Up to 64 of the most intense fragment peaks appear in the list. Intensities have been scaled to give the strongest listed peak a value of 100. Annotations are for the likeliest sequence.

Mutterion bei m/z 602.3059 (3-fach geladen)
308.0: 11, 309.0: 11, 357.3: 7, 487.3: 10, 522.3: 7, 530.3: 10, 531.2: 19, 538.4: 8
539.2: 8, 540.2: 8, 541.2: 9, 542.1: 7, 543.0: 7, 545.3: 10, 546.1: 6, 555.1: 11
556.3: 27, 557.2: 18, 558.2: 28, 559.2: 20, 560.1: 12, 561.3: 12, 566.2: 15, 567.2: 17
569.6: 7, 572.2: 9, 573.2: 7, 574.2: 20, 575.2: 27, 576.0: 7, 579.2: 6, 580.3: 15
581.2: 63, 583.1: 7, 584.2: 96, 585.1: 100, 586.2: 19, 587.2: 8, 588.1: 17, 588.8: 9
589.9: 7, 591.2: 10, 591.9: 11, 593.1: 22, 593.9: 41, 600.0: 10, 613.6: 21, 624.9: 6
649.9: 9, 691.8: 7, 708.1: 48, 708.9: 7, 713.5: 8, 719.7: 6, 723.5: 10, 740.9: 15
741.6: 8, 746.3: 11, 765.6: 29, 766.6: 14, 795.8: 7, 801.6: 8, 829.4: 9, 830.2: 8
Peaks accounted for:
487.3  y4
713.5  y6 +PE
357.3  y6^2
584.2  y9^2 +YKY
691.8  y11^2 +SQ
765.6  y12^2 +F
829.4  y14^2 +GA
Best candidate: M[Oxidation]GAFSQYKYPEALKR
Confidence: 95%
Competing matches: none close
Elemental formula: C82H125N21O23S; Calculated monoisotopic mass: 1803.8978 Da; Precursor mass error: -1.1 ppm; Backbone bonds with an ion: 6 of 14; Species: Clostridioides difficile; Neutral mass: 1803.896 Da; Residues the ladder does not order: G2-A3, S5-Q6, Y7-Y9, P10-E11, A12-R15

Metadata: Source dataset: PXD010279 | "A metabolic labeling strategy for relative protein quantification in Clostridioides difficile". The sample derives from Clostridioides difficile 630. Conditions of this sample: strain: 630Δerm; material: cells; extract: cytosolic protein fraction; medium: brain heart infusion (BHI) complex medium; time: late exponential phase; internal standard: 15N-labelled cells grown on 15N-CDCM. Protein cleavage by trypsin. The peptide ions were fragmented by CID; the mass spectrometer was LTQ Orbitrap Velos. MS2 resolution: low (0.5 m/z tolerance).